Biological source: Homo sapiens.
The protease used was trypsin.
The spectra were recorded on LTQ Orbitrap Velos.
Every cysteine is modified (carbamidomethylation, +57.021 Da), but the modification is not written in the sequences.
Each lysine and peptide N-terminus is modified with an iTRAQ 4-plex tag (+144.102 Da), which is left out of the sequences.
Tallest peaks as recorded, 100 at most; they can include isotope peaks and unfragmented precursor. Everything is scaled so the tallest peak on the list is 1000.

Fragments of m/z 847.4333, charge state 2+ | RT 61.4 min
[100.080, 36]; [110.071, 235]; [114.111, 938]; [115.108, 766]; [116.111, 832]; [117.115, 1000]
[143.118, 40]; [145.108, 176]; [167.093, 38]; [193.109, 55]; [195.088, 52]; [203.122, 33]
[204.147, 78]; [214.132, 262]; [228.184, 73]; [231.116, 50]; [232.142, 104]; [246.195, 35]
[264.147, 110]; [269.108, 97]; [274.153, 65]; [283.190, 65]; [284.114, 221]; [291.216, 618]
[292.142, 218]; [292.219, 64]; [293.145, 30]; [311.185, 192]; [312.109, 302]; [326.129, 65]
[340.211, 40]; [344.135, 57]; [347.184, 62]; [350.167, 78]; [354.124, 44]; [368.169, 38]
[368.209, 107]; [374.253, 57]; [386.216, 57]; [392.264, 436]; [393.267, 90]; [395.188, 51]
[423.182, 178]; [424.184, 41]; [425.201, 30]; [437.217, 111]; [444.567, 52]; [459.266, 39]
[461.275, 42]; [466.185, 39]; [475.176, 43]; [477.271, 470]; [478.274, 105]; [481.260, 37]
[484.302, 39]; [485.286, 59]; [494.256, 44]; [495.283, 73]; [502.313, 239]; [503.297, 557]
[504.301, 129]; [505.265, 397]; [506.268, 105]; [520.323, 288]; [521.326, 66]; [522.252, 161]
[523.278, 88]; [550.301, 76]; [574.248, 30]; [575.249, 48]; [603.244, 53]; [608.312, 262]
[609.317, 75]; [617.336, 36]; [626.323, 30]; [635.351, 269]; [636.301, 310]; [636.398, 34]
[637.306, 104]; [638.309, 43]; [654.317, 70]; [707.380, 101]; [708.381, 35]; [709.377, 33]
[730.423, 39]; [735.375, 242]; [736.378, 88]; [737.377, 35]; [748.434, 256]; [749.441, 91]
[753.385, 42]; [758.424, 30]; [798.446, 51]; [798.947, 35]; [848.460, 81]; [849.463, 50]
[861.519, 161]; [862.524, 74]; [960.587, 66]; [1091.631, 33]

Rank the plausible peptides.
S[Phospho]PGHMVILDQTK - 0.99

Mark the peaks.
tag reporter (117.115), tag reporter (114.111), tag reporter (116.111), tag reporter (115.108), y1+ (291.216), y3-NH3+ (503.297), y2+ (392.264), b4-H3PO4+ (505.265), b5-H3PO4+ (636.301), b1+ (312.109), y3+ (520.323), y4+ (635.351), y5+ (748.434), b6-H3PO4+ (735.375), y3-H2O+ (502.313), imm H (110.071), a1+ (284.114), int PGH (292.142), b2-H3PO4+ (311.185), int PGHM (423.182), cleaved tag (145.108), int PGHMV (522.252), y6+ (861.519), y3-NH3+ 13C (504.301), b3-H3PO4+ (368.209), b4-H3PO4+ 13C (506.268), b5-H3PO4+ 13C (637.306), int HM (269.108), y5+ 13C (749.441), y2+ 13C (393.267), b6-H3PO4+ 13C (736.378), y6+ 13C (862.524), y7+ (960.587), y3+ 13C (521.326), int GHM (326.129), y1+ 13C (292.219), y2-H2O+ (374.253), b4+ (603.244), int GH (195.088), parent-H3PO4++ (798.446), int MV (231.116), a4+ (575.249), b5-H3PO4+ 13C2 (638.309), int PGHM 13C (424.184), b3+ (466.185), y5-H2O+ (730.423), int GH-CO (167.093), int HMVI (481.260), y4-H2O+ (617.336), b6-H3PO4+ 13C2 (737.377), parent-H3PO4++ 13C (798.947), y8+ (1091.631), int MV-CO (203.122), int PGH 13C (293.145), int GHMV (425.201)